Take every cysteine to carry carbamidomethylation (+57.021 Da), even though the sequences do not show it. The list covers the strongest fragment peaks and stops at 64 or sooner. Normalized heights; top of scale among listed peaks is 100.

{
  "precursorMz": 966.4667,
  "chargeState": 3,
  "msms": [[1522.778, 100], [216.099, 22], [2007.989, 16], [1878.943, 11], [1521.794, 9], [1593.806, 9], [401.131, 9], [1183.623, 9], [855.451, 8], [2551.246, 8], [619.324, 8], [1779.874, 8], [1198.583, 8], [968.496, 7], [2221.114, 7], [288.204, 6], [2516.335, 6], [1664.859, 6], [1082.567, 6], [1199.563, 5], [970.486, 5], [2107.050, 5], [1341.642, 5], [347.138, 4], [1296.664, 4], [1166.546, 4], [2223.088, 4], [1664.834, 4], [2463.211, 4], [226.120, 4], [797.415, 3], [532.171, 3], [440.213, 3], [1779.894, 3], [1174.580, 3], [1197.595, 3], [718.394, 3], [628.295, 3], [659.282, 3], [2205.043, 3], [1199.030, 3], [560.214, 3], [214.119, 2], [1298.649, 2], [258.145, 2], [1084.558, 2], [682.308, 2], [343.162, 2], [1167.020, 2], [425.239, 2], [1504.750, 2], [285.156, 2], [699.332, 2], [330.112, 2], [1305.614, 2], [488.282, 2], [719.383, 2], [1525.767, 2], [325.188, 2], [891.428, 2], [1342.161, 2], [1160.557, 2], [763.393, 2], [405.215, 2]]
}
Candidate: SQMSGSVNVEVDAAPQ(+0.98)VDLNHVMAEIR, probability 0.55; alternatively SQMSGSVNVEVDAAPQVDLN(+0.98)HVMAEIR, probability 0.45
Protein match: Keratin 15 (krt15, B0UYS0)
Protein's organism: Danio rerio
Observed mass: 2896.378 Da
Interpreted peaks for the leading candidate: 214.119 (int(VN)), 216.099 (b2), 288.204 (y2), 330.112 (b3-NH3), 343.162 (int(NVE)), 347.138 (b3), 488.282 (y4), 560.214 (b6-H2O), 619.324 (y5), 659.282 (b7-H2O), 718.394 (y6), 797.415 (y14(2+)), 855.451 (y7), 1082.567 (y9), 1197.595 (y10), 1296.664 (y11), 1305.614 (b25(2+)), 1341.642 (y25(2+)), 1504.750 (y13-H2O), 1522.778 (y13), 1593.806 (y14), 1664.834 (y15), 1779.874 (y16), 1878.943 (y17), 2007.989 (y18), 2107.050 (y19), 2221.114 (y20), 2551.246 (y24)

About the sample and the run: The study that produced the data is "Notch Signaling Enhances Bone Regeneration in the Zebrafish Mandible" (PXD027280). Organism(s): Danio rerio. The sample: material: regenerating mandible tissue. Protease used: trypsin. The measurements were made on Q Exactive HF. Peaks come from MaxQuant's processed lists, in which most multiply charged fragments are given as 1+.